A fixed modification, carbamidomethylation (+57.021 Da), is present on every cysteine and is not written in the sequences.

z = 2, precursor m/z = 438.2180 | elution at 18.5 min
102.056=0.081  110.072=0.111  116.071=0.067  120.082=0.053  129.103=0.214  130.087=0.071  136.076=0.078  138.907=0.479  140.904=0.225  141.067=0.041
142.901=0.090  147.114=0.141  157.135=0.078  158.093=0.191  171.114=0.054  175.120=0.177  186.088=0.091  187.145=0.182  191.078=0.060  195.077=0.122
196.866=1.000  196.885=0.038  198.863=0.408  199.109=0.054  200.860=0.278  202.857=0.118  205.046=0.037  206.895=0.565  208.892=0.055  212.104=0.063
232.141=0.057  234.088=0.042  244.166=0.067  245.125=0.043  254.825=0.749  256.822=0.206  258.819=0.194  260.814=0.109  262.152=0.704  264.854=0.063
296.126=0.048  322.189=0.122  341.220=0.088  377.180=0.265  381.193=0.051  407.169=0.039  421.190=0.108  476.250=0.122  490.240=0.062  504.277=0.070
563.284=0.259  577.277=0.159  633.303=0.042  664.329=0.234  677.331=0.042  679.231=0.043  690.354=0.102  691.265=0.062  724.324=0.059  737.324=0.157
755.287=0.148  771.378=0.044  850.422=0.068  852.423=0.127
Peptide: NPTSVDSR 99%
Formula: C34H58N12O15 | Theoretical neutral mass: 874.4145 Da | Precursor error: +8.0 ppm | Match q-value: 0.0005 | Observed mass: 874.421 Da
Labelled peaks: 175.12 y1+ +R; 262.15 y2+ +S; 377.18 y3+ +D; 476.25 y4+ +V; 563.28 y5+ +S; 664.33 y6+ +T; 381.19 y7++ +P; 212.10 b2+ +NP; 158.09 y1-NH3+; 245.13 y2-NH3+; 195.08 b2-NH3+; 296.13 b3-NH3+

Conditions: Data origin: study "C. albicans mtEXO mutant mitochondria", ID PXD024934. Taxonomy: Candida albicans. Experimental condition: material: isolated mitochondria; extract: FASP trypsin digest. Proteins were digested with trypsin. Fragmentation was carried out by HCD, with LTQ Orbitrap Elite as the instrument.